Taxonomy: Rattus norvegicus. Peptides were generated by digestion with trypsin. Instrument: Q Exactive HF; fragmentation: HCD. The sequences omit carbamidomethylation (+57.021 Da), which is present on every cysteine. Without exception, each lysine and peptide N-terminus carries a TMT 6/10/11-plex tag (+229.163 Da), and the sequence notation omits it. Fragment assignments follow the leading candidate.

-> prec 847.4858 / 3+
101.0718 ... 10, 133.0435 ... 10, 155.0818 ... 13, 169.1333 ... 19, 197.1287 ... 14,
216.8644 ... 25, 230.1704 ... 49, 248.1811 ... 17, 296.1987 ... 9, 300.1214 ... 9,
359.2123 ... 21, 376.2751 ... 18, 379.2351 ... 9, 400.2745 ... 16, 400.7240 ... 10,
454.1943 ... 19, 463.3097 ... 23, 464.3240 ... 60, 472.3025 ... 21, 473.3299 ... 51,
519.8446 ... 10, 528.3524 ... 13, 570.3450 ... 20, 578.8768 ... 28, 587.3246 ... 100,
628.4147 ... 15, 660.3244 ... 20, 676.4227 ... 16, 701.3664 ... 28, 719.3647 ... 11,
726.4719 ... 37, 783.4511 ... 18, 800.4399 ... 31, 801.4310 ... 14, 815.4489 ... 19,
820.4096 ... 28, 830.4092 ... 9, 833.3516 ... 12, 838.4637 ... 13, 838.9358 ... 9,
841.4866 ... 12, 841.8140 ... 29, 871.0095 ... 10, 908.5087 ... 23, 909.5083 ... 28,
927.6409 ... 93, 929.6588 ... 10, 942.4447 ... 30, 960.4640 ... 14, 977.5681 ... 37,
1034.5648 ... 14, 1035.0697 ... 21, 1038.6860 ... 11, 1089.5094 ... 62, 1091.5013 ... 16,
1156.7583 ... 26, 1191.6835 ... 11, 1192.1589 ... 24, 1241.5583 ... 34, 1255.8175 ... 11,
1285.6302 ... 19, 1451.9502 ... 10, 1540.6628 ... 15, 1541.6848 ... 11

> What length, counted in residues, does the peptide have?
The peptide has 16 residues.

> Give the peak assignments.
376.2751  y1
473.3299  y2
927.6409  y4
464.3240  y4²⁺
528.3524  y5²⁺
1156.7583  y6
578.8768  y6²⁺
1255.8175  y7
628.4147  y7²⁺
1451.9502  y9
726.4719  y9²⁺
871.0095  y11²⁺
977.5681  y13²⁺
1035.0697  y14²⁺
359.2123  b1
472.3025  b2
587.3246  b3
701.3664  b4
800.4399  b5
960.4640  b6
1089.5094  b7
1285.6302  b9
1034.5648  b14²⁺
1038.6860  y5-NH3
519.8446  y5-NH3²⁺
942.4447  b6-H2O
841.4866  p-H2O³⁺
841.8140  p-NH3³⁺
169.1333  PV-CO internal
197.1287  PV internal
296.1987  PVV internal
101.0718  immonium Q
133.0435  immonium C(cam)
230.1704  tag ion

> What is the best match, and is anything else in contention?
ELN[Deamidated]NVCEPVVTQPKPK, 0.99